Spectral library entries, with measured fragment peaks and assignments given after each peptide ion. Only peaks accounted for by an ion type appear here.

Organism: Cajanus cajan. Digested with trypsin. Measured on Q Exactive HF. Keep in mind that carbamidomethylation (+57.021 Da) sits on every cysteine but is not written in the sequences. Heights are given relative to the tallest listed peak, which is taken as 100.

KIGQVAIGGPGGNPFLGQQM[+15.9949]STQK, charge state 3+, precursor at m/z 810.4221
130.086	5	y(1)-NH3
147.112	9	y(1)
212.102	11	int. GGP
258.144	9	y(2)-NH3
269.124	5	int. GNP
285.155	10	int. GQV
299.171	5	int. IGQ
326.145	38	int. PGGN
356.192	6	int. GQVA
359.192	9	y(3)-NH3
463.250	15	y(4)
526.334	11	b(5)
546.287	15	y(5)-CH4SO
597.371	14	b(6)
610.286	12	y(5)
640.818	24	y(11)^2
710.455	30	b(7)
738.343	18	y(6)
767.477	11	b(8)
824.497	30	b(9)
859.425	65	y(8)-CH4SO
866.398	9	y(7)
923.424	100	y(8)
972.511	40	y(9)-CH4SO
1035.591	14	b(12)
1036.507	44	y(9)
1119.577	10	y(10)-CH4SO
1132.616	6	b(13)-NH3
1149.636	57	b(13)
1183.577	12	y(10)
1216.629	25	y(11)-CH4SO
1280.625	29	y(11)
Confidence: very high

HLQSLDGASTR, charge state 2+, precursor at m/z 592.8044
175.119	13	y(1)
223.155	81	a(2)
242.150	3	int. LQ
251.150	75	b(2)
361.198	27	b(3)-H2O
363.199	3	y(3)
491.257	75	y(5)
583.799	4	precursor-H2O^2
606.282	16	y(6)
719.368	10	y(7)
806.399	48	y(8)
916.451	23	y(9)-H2O
917.434	30	y(9)-NH3
934.459	100	y(9)
1047.542	50	y(10)
Confidence: very high

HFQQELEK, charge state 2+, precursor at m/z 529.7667
130.086	77	y(1)-NH3
147.113	66	y(1)
257.140	87	a(2)
276.155	18	y(2)
285.134	100	b(2)
389.240	16	y(3)
395.182	23	b(3)-H2O
541.251	46	b(4)
642.300	13	a(5)
670.295	96	b(5)
756.391	13	y(6)-H2O
757.375	19	y(6)-NH3
774.399	16	y(6)
783.377	36	b(6)
921.466	83	y(7)
Confidence: very high

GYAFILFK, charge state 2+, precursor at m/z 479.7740
130.086	11	y(1)-NH3
136.076	100	imm(Y)
147.113	14	y(1)
191.118	9	int. AF-CO
193.097	93	a(2)
199.180	4	int. IL-CO
219.113	28	int. AF
221.092	17	b(2)
227.175	4	int. IL
233.165	14	int. FI-CO
261.159	14	int. FI
292.129	5	b(3)
294.181	30	y(2)
332.196	31	int. AFI
374.243	5	int. FIL
407.265	18	y(3)
445.281	3	int. AFIL
520.349	9	y(4)
667.418	12	y(5)
738.455	19	y(6)
Confidence: very high

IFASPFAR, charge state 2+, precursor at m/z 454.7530
158.092	3	y(1)-NH3
159.076	2	int. AS
175.119	18	y(1)
185.092	1	int. SP
191.118	5	int. FA-CO
217.134	7	int. PF-CO
219.113	5	int. FA
229.130	4	y(2)-NH3
233.165	42	a(2)
245.128	7	int. PF
245.643	3	y(4)^2
246.156	2	y(2)
261.160	15	b(2)
306.145	2	int. FAS
314.150	1	int. SPF-H2O
316.165	5	y(6)-NH3^2
332.161	3	int. SPF
332.196	2	b(3)
376.196	3	y(3)-NH3
393.225	3	y(3)
403.197	3	int. FASP
473.250	17	y(4)-NH3
490.277	25	y(4)
559.300	1	y(5)-H2O
560.282	3	y(5)-NH3
577.309	27	y(5)
630.335	7	y(6)-H2O
631.323	2	y(6)-NH3
648.346	100	y(6)
777.405	2	y(7)-H2O
795.414	47	y(7)
Confidence: very high